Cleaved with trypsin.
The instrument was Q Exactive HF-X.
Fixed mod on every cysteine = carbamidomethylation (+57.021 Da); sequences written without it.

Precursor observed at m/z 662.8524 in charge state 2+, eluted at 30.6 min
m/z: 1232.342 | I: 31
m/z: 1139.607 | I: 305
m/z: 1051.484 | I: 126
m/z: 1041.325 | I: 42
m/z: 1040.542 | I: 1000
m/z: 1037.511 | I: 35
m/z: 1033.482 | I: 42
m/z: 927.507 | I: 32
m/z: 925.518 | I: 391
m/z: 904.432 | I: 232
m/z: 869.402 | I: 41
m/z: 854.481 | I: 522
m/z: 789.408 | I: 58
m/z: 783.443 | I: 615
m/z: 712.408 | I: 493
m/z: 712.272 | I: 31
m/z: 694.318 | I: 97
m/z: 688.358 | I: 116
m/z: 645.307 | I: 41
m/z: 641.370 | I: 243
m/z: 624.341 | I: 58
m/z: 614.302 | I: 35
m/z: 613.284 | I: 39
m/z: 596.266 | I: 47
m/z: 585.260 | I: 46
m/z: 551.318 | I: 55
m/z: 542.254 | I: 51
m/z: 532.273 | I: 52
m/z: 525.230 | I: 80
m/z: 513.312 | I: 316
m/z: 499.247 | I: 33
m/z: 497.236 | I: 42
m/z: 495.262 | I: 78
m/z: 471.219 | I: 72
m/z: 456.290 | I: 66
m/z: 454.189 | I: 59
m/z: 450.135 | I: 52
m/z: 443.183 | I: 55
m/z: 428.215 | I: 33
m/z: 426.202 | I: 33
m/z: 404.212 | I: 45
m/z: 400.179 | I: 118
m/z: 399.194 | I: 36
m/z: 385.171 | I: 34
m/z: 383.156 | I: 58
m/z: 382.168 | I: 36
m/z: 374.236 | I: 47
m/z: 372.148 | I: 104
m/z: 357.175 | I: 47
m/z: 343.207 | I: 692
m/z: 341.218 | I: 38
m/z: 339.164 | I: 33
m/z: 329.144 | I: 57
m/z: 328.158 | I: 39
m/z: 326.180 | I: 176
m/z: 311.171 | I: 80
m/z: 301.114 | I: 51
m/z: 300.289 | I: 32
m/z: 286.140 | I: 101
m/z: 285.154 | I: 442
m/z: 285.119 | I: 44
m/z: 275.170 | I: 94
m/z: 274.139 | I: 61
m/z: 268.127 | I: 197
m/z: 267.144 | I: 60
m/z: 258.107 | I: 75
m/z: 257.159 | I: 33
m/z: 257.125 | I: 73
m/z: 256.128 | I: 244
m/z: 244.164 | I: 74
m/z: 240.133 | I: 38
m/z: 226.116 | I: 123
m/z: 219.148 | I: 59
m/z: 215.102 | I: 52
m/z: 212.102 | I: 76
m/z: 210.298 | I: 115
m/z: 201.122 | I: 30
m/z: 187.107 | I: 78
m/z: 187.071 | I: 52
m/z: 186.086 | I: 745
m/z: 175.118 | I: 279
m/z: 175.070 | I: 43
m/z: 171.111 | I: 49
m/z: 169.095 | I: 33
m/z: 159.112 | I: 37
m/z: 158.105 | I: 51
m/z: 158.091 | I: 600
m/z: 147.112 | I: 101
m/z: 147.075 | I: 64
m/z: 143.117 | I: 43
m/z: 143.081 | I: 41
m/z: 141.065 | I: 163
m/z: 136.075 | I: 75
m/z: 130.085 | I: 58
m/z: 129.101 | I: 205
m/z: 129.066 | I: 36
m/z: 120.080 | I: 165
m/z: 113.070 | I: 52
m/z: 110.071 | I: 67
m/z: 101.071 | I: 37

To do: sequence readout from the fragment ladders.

The precursor is at m/z 662.8524, its charge is 2+, and its neutral mass is 1323.690 Da.

For the y series, read from the C-terminus and start from water plus a proton (19.018):
y1 175.118: +156.100 = R
y3 343.207: +168.089 = a mass that would fit A + P
y4 456.290: +113.083 = L/I
y5 513.312: +57.022 = G
y6 641.370: +128.058 = Q
y7 712.408: +71.038 = A
y8 783.443: +71.035 = A
y9 854.481: +71.038 = A
y10 925.518: +71.037 = A
y11 1040.542: +115.024 = D
y12 1139.607: +99.065 = V
Beyond the last y ion, up to the whole peptide (MH+): 185.09 = a mass that would fit A + N, or G + Q

Reading from the N-terminal end, the b series starts at a proton (1.007):
b2 186.086: +185.079 = a mass that would fit A + N, or G + Q
b3 285.154: +99.068 = V
b4 400.179: +115.025 = D
b5 471.219: +71.040 = A
b6 542.254: +71.035 = A
b7 613.284: +71.030 = A
b? 869.402: +256.118 = tentatively Q + Q

These singly charged ions give only part of the sequence: <gap 185.079>VDAAAAQGL<gap 168.089>R. Read L as L or I.

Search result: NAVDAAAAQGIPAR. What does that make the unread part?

185.079: NA, 185.080 by calculation
168.089: PA, 168.090 by calculation
Calculated mass 1323.690 Da; observed 1323.690 Da.

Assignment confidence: 0.99
Assigned peaks:
mz,ion
101.071,immonium Q
143.081,int. AA
143.117,int. AV-CO
158.091,a2
169.095,int. PA
171.111,int. AV
175.118,y1
186.086,b2
187.071,int. DA
187.107,int. VD-CO
215.102,int. VD
257.125,int. AQG
257.159,a3
258.107,int. DAA
267.144,b3-H2O
268.127,b3-NH3
285.154,b3
286.140,int. AVD
326.180,y3-NH3
328.158,int. AAQG
329.144,int. DAAA
343.207,y3
357.175,int. AVDA
382.168,b4-H2O
383.156,b4-NH3
400.179,b4
454.189,b5-NH3
456.290,y4
471.219,b5
513.312,y5
525.230,b6-NH3
542.254,b6
596.266,b7-NH3
613.284,b7
624.341,y6-NH3
641.370,y6
712.408,y7
783.443,y8
854.481,y9
869.402,b10
925.518,y10
1040.542,y11
1139.607,y12